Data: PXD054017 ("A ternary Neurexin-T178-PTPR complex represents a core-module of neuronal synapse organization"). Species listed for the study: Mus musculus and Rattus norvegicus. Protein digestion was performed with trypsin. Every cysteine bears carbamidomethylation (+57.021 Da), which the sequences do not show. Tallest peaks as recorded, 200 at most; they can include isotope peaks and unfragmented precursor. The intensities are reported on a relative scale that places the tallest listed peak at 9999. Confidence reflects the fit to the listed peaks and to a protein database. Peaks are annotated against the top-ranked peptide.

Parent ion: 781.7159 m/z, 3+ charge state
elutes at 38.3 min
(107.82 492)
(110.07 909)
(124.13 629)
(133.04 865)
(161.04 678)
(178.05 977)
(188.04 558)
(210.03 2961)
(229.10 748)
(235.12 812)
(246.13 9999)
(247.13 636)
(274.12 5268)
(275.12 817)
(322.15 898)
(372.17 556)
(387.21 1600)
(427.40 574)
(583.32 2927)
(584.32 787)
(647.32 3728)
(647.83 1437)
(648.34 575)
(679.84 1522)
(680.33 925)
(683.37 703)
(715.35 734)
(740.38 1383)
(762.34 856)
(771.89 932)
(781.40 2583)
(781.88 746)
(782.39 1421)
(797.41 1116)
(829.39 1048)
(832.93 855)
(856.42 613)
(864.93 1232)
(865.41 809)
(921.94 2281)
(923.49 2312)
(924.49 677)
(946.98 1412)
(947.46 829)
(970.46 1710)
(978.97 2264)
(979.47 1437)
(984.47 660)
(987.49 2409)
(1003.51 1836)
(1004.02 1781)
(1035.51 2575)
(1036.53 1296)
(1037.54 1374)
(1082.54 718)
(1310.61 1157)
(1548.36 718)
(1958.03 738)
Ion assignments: y_2 +M[Oxidation]R = 322.15; y_5 +PVE = 647.32; y_6 +D = 762.34; y_8 +PK = 987.49; y_11^2 +PHH = 679.84; y_12^2 +A = 715.35; y_13^2 +L = 771.89; y_14^2 +D = 829.39; y_15^2 +A = 864.93; y_16^2 +N = 921.94; y_17^2 +N = 978.97; y_18^2 +L = 1035.51; b_2 +CL = 274.12; b_3 +L = 387.21; b_10 = 1082.54; b_17^2 = 946.98; y_8-CH4SO = 923.49; y_8-NH3 = 970.46; y_11-CH4SO^2 = 647.83; y_14-CH4SO^2 = 797.41; y_15-CH4SO^2 = 832.93; y_15-NH3^2 = 856.42; y_18-CH4SO^2 = 1003.51; a_1 = 133.04; a_2 = 246.13; int PH = 235.12; int HH-CO = 247.13; int HH = 275.12; int PHH = 372.17; H immonium = 110.07; y_11-CH4SO^2 isotope = 648.34; y_11^2 isotope = 680.33; y_8-CH4SO isotope = 924.49; y_17^2 isotope = 979.47; y_18-CH4SO^2 isotope = 1004.02
Top hit: CLLNNADLAPHHPKDPVEM[Oxidation]R
Confidence: 99%
Also possible: -
Calculated monoisotopic mass: 2342.1260 Da; Error: -0.0 ppm; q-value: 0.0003; Order not fixed by the main ion series: C1-L2, P13-K14, P16-V17, M19-R20